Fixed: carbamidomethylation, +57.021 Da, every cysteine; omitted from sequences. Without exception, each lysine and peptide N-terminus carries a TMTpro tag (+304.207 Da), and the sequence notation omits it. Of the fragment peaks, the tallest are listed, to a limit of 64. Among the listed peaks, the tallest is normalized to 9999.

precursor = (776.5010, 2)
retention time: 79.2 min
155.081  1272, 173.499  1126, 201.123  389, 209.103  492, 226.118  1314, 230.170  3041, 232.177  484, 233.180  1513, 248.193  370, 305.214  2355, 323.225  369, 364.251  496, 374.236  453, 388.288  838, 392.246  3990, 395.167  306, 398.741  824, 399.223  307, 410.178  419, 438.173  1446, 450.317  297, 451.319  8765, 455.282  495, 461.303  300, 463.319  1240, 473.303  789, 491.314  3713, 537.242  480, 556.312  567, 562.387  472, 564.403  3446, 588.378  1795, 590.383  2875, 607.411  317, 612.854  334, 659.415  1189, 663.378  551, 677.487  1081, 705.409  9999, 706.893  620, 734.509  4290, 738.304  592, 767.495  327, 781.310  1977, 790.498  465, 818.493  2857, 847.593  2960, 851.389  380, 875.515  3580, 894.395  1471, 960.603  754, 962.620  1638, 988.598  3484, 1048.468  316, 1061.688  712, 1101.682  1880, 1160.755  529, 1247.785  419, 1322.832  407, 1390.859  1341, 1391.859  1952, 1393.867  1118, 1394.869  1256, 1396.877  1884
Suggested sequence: SVVDIGLIK
How sure: very strong
Mods: only the fixed ones; Theoretical neutral mass: 1550.9893 Da; Precursor error: -1.2 ppm; Matched intensity: 64%; Backbone bonds with an ion: 8 of 8; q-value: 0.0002; Protein: Haptoglobin (Hp, P06866); Residues: 184-192; Organism: Rattus norvegicus; Order not shown by the fragments: none
Fragment assignments:
155.081  1272 unknown, 173.499  1126 unknown, 201.123  389 unknown, 209.103  492 unknown, 226.118  1314 unknown, 230.170  3041 unknown, 232.177  484 unknown, 233.180  1513 unknown, 248.193  370 unknown, 305.214  2355 tag ion, 323.225  369 unknown, 364.251  496 a1, 374.236  453 unknown, 388.288  838 unknown, 392.246  3990 b1, 395.167  306 unknown, 398.741  824 unknown, 399.223  307 internal DIGL, 410.178  419 unknown, 438.173  1446 unknown, 450.317  297 unknown, 451.319  8765 y1, 455.282  495 unknown, 461.303  300 unknown, 463.319  1240 a2, 473.303  789 b2-18, 491.314  3713 b2, 537.242  480 unknown, 556.312  567 unknown, 562.387  472 a3, 564.403  3446 y2, 588.378  1795 unknown, 590.383  2875 b3, 607.411  317 unknown, 612.854  334 unknown, 659.415  1189 unknown, 663.378  551 unknown, 677.487  1081 y3, 705.409  9999 b4, 706.893  620 unknown, 734.509  4290 y4, 738.304  592 unknown, 767.495  327 p-18^2, 781.310  1977 unknown, 790.498  465 a5, 818.493  2857 b5, 847.593  2960 y5, 851.389  380 unknown, 875.515  3580 b6, 894.395  1471 unknown, 960.603  754 a7, 962.620  1638 y6, 988.598  3484 b7, 1048.468  316 unknown, 1061.688  712 y7, 1101.682  1880 b8, 1160.755  529 y8, 1247.785  419 unknown, 1322.832  407 unknown, 1390.859  1341 unknown, 1391.859  1952 unknown, 1393.867  1118 unknown, 1394.869  1256 unknown, 1396.877  1884 unknown

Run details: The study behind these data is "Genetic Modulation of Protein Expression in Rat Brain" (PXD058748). The sample under study is from Rattus norvegicus. Sample conditions: material: whole brain. The protease used was trypsin. MS/MS on Orbitrap Fusion, fragmentation by HCD.